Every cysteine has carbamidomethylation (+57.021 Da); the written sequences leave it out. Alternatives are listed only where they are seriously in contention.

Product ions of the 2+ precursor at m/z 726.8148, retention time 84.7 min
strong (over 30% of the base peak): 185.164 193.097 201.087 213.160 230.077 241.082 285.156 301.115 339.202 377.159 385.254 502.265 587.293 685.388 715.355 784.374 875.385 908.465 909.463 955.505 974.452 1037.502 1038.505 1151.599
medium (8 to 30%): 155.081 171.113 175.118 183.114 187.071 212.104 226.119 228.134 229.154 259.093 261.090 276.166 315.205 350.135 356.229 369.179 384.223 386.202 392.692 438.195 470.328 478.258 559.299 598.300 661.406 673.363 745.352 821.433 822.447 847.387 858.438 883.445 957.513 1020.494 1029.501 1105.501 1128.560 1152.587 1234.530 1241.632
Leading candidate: [Gln->pyro-Glu]-QAGHPLQCVMEEA 99%
Mods: cyclisation to pyroglutamate on the N-terminus | Formula: C60H93N17O21S2 | Explained intensity: 29% | Protein match: ATP-dependent Clp protease adapter protein ClpS (clpS, Q1LJB0) | Protein positions: 96-108 | Protein's organism: Cupriavidus metallidurans | Stretches of unproven order: Q1-H4, P5-L6, E12-A13
Matched peaks: 377.159 [b4] | 587.293 [b6] | 715.355 [b7] | 875.385 [b8] | 438.195 [b8^2] | 974.452 [b9] | 1105.501 [b10] | 1234.530 [b11] | 201.087 [y2-H2O] | 155.081 [a2] | 212.104 [a3] | 559.299 [a6] | 847.387 [a8] | 339.202 [PLQ internal] | 598.300 [PLQCV internal]

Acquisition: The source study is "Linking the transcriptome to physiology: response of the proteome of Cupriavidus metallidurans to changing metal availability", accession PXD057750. The sample is from Cupriavidus metallidurans CH34. Recorded for this sample: medium: Tris-buffered mineral salt medium with sodium gluconate. Proteolytic enzyme: trypsin. Spectra from Orbitrap Exploris 480, fragmentation method HCD.